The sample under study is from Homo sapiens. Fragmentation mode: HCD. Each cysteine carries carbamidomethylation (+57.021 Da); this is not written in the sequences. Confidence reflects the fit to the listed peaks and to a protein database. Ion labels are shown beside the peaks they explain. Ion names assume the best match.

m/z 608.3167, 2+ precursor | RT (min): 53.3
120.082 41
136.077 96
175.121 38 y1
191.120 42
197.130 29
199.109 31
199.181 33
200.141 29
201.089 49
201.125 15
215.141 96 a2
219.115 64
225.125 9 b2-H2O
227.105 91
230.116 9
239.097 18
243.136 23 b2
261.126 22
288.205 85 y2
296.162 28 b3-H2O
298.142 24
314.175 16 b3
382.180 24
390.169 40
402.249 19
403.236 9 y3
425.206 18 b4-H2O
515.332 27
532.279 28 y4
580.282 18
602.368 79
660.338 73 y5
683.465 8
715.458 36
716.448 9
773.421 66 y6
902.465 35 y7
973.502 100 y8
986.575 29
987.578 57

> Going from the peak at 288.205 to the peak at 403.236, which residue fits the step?
gap=115.031; residue=aspartate (D); residue mass=115.027

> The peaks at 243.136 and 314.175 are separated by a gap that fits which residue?
That is a gap of 71.039, so it matches alanine (A) (residue mass 71.037).

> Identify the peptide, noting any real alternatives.
EIAELQEDIR (very high, 99%)

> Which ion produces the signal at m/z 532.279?
At m/z 532.279: y4, corresponding to the last 4 residues (EDIR), charge 1+.

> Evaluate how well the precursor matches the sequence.
Theoretical m/z = 608.3144, thus error = +3.8 ppm.